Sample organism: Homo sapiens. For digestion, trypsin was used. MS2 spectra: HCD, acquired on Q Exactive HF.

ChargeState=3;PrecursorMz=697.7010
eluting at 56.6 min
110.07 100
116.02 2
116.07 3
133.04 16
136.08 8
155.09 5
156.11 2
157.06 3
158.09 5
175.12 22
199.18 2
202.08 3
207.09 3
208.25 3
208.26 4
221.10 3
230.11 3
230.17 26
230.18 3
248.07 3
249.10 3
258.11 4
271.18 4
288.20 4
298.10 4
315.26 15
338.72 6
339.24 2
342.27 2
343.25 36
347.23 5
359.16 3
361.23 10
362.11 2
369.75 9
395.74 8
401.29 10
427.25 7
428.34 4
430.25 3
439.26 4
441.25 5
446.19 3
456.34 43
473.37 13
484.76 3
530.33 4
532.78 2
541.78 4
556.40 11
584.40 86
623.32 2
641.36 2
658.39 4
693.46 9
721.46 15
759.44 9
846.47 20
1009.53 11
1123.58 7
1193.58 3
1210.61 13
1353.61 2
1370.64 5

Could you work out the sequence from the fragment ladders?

Precursor neutral mass is 2090.081 Da (m/z 697.7010, charge state 3+).

We read the y series from the C-terminus, starting from water plus a proton (19.018):
y1 175.12: +156.10 = R
y2 288.20: +113.08 = L/I
y3 401.29: +113.09 = L/I
y4 530.33: +129.04 = E
y5 658.39: +128.06 = Q
y6 759.44: +101.05 = T
y7 846.47: +87.03 = S
y8 1009.53: +163.06 = Y
y9 1123.58: +114.05 = N
y10 1210.61: +87.03 = S
y11 1370.64: +160.03 = C(+57.02)
Delta mass, final y ion to intact peptide (MH+): 720.45 = a stretch of undetermined residues

b ions in order from the N-terminus, measured from a proton (1.007):
b1 343.25: +342.24 = L/I with the terminal +229.16
b2 456.34: +113.09 = L/I
b3 584.40: +128.06 = Q
b4 721.46: +137.06 = H

The spectrum is assigned to (+229.16)-IIQHC(+57.02)SNYSTQELLR, calculated mass 2090.078 Da. Caveat: nothing in these steps tells L from I.

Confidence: 99%
Fragment annotation: 110.07 Imm-H, 584.40 b3, 456.34 b2, 343.25 b1, 230.17 tag ion, 175.12 y1, 846.47 y7, 133.04 Imm-C(cam), 315.26 a1, 721.46 b4, 1210.61 y10, 556.40 a3, 1009.53 y8, 361.23 b4²⁺, 401.29 y3, 759.44 y6, 693.46 a4, 136.08 Imm-Y, 1123.58 y9, 1370.64 y11, 158.09 y1-NH3, 441.25 b5²⁺, 541.78 b7²⁺, 530.33 y4, 288.20 y2, 658.39 y5, 428.34 a2, 298.10 internal HC(+57.02), 271.18 y2-NH3, 258.11 internal QE, 230.11 internal TQ, 446.19 internal STQE, 359.16 internal TQE, 248.07 internal C(+57.02)S, 1193.58 y10-NH3, 484.76 b6²⁺, 202.08 internal SN, 623.32 b8²⁺, 362.11 internal C(+57.02)SN, 1353.61 y11-NH3, 641.36 y5-NH3, 532.78 b7-H2O²⁺